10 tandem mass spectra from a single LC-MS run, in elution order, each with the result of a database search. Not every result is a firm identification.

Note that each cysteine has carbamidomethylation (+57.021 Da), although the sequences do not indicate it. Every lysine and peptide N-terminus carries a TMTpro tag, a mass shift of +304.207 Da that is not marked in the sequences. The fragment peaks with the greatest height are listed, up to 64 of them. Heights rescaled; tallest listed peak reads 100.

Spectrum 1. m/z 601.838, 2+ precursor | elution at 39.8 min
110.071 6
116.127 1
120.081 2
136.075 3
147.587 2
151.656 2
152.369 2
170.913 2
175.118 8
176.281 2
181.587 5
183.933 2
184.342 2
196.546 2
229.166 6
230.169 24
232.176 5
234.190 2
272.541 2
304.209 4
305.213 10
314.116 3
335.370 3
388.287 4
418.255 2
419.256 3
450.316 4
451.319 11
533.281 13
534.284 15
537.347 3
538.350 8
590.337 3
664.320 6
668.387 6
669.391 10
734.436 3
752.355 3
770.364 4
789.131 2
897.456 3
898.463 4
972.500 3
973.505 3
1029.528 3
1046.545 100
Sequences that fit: unknown

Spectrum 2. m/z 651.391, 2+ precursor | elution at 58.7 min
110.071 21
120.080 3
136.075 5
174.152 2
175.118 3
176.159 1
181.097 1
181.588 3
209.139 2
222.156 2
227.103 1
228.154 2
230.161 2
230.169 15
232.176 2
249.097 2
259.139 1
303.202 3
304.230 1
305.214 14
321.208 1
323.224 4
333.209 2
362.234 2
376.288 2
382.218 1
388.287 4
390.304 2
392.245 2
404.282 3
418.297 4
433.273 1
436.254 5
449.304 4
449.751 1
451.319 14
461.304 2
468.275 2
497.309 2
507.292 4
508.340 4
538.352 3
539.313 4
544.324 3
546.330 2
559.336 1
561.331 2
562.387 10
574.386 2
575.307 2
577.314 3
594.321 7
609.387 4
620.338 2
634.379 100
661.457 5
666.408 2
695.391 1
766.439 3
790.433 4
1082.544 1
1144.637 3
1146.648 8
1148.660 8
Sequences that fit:
1) MASVTGK (confidence 0.65)
Ion assignments: 451.319 -> y1; 508.340 -> y2; 609.387 -> y3; 436.254 -> b1; 507.292 -> b2; 594.321 -> b3; 305.214 -> whole tag

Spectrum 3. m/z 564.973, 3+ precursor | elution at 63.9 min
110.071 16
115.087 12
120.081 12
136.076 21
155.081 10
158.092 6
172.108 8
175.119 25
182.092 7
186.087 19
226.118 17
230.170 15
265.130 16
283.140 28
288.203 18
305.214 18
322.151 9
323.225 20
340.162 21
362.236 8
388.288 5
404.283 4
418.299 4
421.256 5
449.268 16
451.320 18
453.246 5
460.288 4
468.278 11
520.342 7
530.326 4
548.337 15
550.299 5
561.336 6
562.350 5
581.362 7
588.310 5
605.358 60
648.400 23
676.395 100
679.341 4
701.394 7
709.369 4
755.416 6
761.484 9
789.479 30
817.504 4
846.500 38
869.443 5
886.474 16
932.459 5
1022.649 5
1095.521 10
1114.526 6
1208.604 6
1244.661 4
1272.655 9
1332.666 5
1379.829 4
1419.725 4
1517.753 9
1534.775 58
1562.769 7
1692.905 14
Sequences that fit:
1) YIYNREEFVR (confidence 0.90)
Calculated mass: 1691.8956 Da
Organism: Mus musculus
Ion assignments: 175.119 -> y1; 421.256 -> y3; 550.299 -> y4; 679.341 -> y5; 468.278 -> b1; 581.362 -> b2; 1272.655 -> b7; 1419.725 -> b8; 158.092 -> y1-NH3; 932.459 -> y7-NH3; 1095.521 -> y8-NH3; 1208.604 -> y9-NH3; 1244.661 -> a7; 1692.905 -> precursor; 120.081 -> F immonium; 136.076 -> Y immonium; 305.214 -> whole tag

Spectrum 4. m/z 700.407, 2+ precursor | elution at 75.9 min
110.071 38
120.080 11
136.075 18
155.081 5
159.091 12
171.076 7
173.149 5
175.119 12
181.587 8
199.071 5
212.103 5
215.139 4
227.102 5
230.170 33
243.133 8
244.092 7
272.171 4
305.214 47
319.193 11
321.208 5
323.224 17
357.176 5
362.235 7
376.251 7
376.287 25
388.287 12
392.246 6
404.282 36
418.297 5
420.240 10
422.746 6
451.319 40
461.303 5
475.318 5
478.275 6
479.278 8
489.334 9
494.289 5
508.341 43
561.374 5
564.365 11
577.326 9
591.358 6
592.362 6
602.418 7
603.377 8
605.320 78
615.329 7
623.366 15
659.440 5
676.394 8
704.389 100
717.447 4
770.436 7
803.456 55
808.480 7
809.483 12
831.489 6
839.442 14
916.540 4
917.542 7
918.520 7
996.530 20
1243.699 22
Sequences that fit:
1) VPEFDGK (confidence 0.75)
Ion assignments: 451.319 -> y1; 508.341 -> y2; 623.366 -> y3; 770.436 -> y4; 996.530 -> y6; 404.282 -> b1; 376.287 -> a1; 120.080 -> F immonium; 305.214 -> whole tag
Probable second peptide in the scan: DGQVVLENVSEDGK (3+, m/z 699.71): 605.320 -> b3; 704.389 -> b4; 803.456 -> b5; 839.442 -> y5; 916.540 -> b6

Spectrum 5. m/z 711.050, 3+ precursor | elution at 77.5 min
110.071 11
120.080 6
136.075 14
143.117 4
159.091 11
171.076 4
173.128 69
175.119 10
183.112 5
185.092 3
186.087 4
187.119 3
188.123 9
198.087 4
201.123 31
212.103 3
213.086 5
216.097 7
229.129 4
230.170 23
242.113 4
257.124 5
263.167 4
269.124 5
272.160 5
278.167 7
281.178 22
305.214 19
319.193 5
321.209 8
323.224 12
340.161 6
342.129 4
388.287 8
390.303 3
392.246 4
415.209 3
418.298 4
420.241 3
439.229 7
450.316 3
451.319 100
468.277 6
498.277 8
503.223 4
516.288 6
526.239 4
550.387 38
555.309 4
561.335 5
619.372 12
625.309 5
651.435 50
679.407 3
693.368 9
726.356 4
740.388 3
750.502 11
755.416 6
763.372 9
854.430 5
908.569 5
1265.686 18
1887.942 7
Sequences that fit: not identified

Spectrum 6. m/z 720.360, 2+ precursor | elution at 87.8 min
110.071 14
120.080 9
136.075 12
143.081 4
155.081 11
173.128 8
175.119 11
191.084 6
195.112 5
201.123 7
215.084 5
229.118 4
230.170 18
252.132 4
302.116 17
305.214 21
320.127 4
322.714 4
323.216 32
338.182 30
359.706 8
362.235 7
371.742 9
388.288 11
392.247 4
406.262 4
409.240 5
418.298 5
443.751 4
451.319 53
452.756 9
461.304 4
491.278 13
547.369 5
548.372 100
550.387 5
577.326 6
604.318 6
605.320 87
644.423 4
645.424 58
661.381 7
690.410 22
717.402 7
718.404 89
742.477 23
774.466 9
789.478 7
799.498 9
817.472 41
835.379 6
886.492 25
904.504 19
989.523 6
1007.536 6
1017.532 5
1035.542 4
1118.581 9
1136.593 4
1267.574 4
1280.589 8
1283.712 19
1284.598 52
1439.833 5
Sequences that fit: unidentified

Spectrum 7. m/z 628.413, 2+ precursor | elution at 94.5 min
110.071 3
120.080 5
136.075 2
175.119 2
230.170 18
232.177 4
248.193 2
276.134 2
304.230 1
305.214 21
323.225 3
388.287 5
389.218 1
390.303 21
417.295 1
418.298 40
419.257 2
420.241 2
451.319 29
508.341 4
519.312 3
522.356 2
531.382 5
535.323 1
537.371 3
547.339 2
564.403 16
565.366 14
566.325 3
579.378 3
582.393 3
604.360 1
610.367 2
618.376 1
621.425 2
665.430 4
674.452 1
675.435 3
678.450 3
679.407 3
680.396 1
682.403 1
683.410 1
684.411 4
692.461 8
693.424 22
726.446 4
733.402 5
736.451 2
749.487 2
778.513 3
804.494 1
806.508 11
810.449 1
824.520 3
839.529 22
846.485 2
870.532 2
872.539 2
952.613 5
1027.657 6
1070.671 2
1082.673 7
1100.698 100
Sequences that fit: no confident match

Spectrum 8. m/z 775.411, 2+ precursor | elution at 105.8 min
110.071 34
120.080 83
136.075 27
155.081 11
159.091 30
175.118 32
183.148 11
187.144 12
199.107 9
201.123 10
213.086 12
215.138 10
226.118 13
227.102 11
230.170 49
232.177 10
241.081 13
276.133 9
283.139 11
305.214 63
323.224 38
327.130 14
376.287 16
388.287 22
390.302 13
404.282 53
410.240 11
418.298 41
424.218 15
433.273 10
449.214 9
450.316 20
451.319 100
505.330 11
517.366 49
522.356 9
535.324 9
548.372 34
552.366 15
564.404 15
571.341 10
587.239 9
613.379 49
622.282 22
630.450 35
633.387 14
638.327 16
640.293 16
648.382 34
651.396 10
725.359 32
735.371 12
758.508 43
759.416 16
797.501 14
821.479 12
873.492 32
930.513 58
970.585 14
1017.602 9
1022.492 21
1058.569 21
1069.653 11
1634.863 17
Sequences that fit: unassigned

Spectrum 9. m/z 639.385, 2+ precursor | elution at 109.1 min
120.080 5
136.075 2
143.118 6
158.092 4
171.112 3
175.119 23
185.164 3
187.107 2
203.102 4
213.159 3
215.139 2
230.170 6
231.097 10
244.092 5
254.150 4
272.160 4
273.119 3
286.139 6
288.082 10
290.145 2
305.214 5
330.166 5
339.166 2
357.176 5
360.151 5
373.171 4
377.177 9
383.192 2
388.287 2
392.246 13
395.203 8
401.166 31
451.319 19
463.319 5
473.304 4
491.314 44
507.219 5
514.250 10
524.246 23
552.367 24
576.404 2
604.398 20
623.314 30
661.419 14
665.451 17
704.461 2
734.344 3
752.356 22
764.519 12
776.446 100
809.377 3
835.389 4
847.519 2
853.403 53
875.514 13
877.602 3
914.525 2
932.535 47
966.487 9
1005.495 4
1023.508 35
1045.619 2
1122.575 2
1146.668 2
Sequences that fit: unidentified

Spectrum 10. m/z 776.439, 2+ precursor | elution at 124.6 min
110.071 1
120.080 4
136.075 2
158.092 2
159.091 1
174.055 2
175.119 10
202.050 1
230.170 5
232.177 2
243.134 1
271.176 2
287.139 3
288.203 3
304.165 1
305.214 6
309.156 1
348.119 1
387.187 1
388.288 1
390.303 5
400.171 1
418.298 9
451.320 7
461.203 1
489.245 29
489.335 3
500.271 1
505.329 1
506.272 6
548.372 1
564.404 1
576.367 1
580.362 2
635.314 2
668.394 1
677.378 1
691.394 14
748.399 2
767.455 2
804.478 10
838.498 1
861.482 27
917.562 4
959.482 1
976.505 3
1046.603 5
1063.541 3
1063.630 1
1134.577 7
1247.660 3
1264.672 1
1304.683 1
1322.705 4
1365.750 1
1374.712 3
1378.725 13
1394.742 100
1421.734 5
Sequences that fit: not identified

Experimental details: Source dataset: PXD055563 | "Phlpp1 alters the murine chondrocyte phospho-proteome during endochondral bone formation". The analysed material came from Mus musculus. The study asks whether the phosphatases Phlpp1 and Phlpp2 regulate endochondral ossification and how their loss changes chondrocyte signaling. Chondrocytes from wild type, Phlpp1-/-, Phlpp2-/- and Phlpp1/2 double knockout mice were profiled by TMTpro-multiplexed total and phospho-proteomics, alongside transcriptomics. Conditions of this sample: material: chondrocytes; extract: total protein (unenriched); fraction: 03. Proteolysis was carried out with trypsin. MS used: Orbitrap Fusion Lumos.